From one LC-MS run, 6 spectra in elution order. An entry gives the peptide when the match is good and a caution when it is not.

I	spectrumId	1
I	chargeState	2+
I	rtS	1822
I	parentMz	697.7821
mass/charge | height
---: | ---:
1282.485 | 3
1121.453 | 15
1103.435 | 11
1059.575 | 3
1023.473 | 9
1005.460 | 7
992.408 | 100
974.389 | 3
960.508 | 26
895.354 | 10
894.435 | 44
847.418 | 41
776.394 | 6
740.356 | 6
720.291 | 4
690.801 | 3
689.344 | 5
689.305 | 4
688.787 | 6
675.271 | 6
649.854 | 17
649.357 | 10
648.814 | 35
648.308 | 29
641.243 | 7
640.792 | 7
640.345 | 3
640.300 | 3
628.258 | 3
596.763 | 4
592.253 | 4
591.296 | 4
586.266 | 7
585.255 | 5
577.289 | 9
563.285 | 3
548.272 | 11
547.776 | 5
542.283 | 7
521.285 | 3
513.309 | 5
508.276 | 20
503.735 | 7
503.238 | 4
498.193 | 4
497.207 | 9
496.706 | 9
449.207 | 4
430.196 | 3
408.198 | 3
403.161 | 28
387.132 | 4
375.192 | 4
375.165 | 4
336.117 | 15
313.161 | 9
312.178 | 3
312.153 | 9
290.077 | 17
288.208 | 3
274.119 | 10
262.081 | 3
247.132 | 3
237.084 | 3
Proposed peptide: IC[+57.0215]EPGYS[+79.9663]PTYK (confidence 99%)
Modifications: carbamidomethylation on C2 and phosphorylation on S7
Chemical formula: C59H88N13O22PS
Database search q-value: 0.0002
Taxon: Homo sapiens
Residues the ladder does not order: G5-Y6, P8-K11
Interpreted peaks: 274.119 [b2], 290.077 [C[+57.0215]E internal], 375.165 [a3], 387.132 [C[+57.0215]EP internal], 403.161 [b3], 496.706 [y8++], 497.207 [y8++ 13C], 508.276 [y4], 577.289 [y5-H3PO4], 592.253 [y10-H3PO4++], 641.243 [y10++], 675.271 [y5], 688.787 [precursor-H2O++], 720.291 [b6], 740.356 [y6-H3PO4], 894.435 [y8-H3PO4], 895.354 [y7], 974.389 [y8-H2O], 992.408 [y8], 1023.473 [y9-H3PO4], 1103.435 [y9-H2O], 1121.453 [y9]

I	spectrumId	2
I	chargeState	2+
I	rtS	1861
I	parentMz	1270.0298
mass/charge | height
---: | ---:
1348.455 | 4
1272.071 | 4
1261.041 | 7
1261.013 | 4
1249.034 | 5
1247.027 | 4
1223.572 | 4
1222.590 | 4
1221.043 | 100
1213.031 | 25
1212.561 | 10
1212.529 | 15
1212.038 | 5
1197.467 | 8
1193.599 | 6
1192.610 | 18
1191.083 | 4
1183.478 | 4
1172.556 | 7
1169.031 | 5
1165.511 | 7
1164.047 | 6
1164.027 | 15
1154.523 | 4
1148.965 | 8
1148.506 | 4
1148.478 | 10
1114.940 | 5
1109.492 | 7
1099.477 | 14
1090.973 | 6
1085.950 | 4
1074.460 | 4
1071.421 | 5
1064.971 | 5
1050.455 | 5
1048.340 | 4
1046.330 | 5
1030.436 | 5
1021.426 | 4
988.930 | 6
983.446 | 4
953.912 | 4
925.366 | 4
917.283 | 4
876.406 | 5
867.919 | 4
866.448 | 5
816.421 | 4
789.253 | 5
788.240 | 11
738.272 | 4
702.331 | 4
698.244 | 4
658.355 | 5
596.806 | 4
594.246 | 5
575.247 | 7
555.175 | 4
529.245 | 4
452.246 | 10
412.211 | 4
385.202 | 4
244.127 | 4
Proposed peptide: DKS[+79.9663]FDDEESVDGNRPSSAASAFK (confidence 90%)
Modifications: phosphorylation on S3
Chemical formula: C102H156N29O45P
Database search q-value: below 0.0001
Taxon: Homo sapiens
Residues the ladder does not order: F4-D6, S9-D11, G12-A19, S20-K23
Interpreted peaks: 244.127 [b2], 452.246 [y4], 575.247 [b5-H3PO4], 596.806 [y12++], 788.240 [b6], 876.406 [y17++], 917.283 [b7], 1046.330 [b8], 1064.971 [y20++], 1074.460 [b21-H3PO4++], 1099.477 [y21-H3PO4++], 1114.940 [b21-NH3++], 1148.478 [y21++], 1192.610 [y12], 1212.529 [y22++], 1213.031 [y22++ 13C], 1221.043 [precursor-H3PO4++], 1261.041 [precursor-H2O++]

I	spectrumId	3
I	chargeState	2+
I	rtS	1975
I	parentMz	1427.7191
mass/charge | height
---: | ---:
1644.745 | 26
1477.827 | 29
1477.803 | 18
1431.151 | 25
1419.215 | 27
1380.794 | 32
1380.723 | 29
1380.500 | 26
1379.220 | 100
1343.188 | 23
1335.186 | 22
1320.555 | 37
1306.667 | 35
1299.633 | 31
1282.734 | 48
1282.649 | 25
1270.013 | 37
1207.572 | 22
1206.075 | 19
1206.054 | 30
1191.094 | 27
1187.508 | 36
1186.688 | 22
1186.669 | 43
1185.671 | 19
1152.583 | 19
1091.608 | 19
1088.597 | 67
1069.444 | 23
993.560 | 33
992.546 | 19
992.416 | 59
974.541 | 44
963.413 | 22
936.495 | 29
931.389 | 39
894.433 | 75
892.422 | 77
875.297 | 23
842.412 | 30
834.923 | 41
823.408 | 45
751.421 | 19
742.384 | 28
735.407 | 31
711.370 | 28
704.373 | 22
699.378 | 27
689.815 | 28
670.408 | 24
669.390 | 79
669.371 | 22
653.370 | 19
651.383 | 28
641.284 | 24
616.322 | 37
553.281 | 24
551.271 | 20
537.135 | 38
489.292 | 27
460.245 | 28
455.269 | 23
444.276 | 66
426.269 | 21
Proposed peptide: VISHDRDS[+79.9663]PPPPPPPPPPPQPQPSLK (confidence 80%); else VIS[+79.9663]HDRDSPPPPPPPPPPPQPQPSLK (confidence 10%)
The doubt is over which residue is modified.
Taxon: Homo sapiens
Interpreted peaks (top candidate): 426.269 [y4-H2O], 444.276 [y4], 651.383 [y6-H2O], 669.390 [y6], 823.408 [b7], 834.923 [b16-H3PO4++], 892.422 [b8-H3PO4], 974.541 [y9-NH3], 1069.444 [b9-H2O], 1088.597 [y10], 1185.671 [y11], 1206.075 [b22++], 1282.734 [y12], 1419.215 [precursor-NH3++]

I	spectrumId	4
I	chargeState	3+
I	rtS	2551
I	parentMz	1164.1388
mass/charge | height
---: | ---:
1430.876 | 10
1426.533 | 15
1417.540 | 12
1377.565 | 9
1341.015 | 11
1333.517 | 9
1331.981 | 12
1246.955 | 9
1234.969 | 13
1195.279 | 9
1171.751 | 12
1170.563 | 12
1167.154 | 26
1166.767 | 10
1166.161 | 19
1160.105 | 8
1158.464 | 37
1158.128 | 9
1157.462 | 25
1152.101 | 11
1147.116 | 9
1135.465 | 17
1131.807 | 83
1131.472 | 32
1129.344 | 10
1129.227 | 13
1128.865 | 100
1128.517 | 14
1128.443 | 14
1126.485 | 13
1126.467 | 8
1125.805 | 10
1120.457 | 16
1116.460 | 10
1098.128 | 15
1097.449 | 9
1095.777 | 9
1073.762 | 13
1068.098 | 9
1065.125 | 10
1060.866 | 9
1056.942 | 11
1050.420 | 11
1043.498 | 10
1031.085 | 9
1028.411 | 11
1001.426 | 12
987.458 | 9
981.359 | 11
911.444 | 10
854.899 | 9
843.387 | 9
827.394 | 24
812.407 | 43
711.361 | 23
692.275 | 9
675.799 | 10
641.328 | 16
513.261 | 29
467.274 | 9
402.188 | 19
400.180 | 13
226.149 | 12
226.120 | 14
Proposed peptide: EAAAGIQWS[+79.9663]EEET[+79.9663]EDEEEEKEVTPESGPPK (confidence 55%)
Interpreted peaks: 400.180 [b5], 513.261 [b6], 711.361 [y7], 812.407 [y8], 827.394 [b8], 1073.762 [y27+++], 1131.472 [precursor-H3PO4+++], 1131.807 [precursor-H3PO4+++ 13C], 1158.128 [precursor-H2O+++]

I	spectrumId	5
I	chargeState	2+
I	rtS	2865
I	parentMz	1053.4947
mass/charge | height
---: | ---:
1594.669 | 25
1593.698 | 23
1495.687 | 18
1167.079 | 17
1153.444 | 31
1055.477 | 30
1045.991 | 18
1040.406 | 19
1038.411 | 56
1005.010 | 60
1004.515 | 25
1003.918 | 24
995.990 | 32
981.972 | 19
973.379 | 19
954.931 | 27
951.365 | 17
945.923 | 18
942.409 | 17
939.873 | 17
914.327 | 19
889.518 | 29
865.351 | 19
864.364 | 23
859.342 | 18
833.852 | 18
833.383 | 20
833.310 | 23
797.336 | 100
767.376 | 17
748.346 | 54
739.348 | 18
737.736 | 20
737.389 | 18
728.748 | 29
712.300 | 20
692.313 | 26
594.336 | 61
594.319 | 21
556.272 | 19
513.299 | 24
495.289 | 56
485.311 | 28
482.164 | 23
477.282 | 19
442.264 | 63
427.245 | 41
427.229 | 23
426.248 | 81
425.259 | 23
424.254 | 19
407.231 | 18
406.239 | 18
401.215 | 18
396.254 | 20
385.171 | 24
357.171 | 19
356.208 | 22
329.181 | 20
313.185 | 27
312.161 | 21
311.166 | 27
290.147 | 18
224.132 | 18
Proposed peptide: QISLAPETLDSSGDVS[+79.9663]PGPR (confidence 90%)
Modifications: phosphorylation on S16
Chemical formula: C85H141N24O36P
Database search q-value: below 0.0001
Taxon: Homo sapiens
Residues the ladder does not order: Q1-S3, P6-L9, G13-D14, V15-S16, P17-R20
Interpreted peaks: 311.166 [b3-H2O], 312.161 [b3-NH3], 329.181 [b3], 424.254 [b4-H2O], 426.248 [y4], 442.264 [b4], 495.289 [b5-H2O], 513.299 [b5], 594.336 [y6-H3PO4], 692.313 [y6], 748.346 [y15-H3PO4++], 797.336 [y15++], 864.364 [y8], 1004.515 [precursor-H3PO4++], 1038.411 [y10], 1055.477 [y11-H3PO4], 1153.444 [y11], 1495.687 [y15-H3PO4], 1593.698 [y15]

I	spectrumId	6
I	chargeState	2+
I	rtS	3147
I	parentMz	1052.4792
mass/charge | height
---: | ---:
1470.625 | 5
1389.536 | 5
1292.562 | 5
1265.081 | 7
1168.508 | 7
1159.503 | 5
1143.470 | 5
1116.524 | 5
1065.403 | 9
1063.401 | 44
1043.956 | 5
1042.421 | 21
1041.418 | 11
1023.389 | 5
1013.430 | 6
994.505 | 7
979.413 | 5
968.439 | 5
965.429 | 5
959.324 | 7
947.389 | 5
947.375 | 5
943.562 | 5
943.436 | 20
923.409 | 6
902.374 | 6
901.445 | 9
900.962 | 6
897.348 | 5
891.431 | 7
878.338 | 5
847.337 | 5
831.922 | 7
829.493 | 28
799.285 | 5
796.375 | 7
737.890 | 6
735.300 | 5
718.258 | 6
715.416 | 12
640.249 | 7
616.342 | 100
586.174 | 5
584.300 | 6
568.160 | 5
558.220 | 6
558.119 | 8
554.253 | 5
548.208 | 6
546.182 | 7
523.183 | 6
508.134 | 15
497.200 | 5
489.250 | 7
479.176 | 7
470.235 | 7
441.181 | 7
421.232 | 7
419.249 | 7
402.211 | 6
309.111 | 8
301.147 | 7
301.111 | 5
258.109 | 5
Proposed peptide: S[+79.9663]TSSTSSGSNSNVLVPVSWK (confidence 15%); else STSSTSSGS[+79.9663]NSNVLVPVSWK (confidence 10%); else STSSTSSGSNS[+79.9663]NVLVPVSWK (confidence 10%); else STSSTSS[+79.9663]GSNSNVLVPVSWK (confidence 10%)
The doubt is over which residue is modified.
Interpreted peaks (top candidate): 258.109 [b3-H3PO4], 402.211 [y3-H2O], 616.342 [y5], 715.416 [y6], 878.338 [b10-H3PO4], 1043.956 [precursor-NH3++], 1389.536 [b14], 1470.625 [b15-H2O]

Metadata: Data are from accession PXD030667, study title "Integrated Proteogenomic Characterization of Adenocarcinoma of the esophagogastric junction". The sample analysed here came from Homo sapiens. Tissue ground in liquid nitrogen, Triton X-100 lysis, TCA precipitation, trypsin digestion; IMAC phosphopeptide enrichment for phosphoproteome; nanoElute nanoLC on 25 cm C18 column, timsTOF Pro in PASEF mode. Proteolysis was carried out with trypsin.